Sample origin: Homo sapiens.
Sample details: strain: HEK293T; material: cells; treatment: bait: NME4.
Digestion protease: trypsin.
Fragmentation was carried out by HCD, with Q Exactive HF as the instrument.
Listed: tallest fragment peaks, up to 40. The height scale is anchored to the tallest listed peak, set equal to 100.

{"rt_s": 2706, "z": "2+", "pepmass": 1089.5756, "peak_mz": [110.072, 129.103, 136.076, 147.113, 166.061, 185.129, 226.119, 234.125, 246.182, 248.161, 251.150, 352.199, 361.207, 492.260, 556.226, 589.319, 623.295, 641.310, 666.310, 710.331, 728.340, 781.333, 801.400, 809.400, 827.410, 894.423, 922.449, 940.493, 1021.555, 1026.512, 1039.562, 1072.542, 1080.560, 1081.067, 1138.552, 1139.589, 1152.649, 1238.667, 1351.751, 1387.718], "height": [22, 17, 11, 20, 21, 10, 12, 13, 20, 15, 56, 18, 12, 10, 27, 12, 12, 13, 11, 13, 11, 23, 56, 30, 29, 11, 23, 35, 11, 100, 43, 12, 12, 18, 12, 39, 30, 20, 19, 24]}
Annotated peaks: 147.11 y1; 246.18 y2; 361.21 y3; 589.32 y5; 801.40 y7; 1026.51 y9; 1139.59 y10; 1238.67 y11; 1351.75 y12; 251.15 b2; 352.20 b3; 641.31 b6; 728.34 b7; 827.41 b8; 940.49 b9; 1039.56 b10; 1152.65 b11; 129.10 y1-H2O; 492.26 b5-H2O; 623.30 b6-H2O; 710.33 b7-H2O; 809.40 b8-H2O; 1021.56 b10-H2O; 1081.07 prec-NH3^2+; 226.12 int. PQ; 556.23 int. PDEVD; 666.31 int. PQPDEV; 110.07 H immonium
Possible identities:
1. IHTGTMSVIVLPQPDEVDVK [0.99]
Elemental formula: C96H160N24O31S; Monoisotopic mass: 2177.1402 Da; Explained intensity: 79%; Cleavages seen: 13 of 19; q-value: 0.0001; Taxon: Homo sapiens; Precursor neutral mass: 2177.137 Da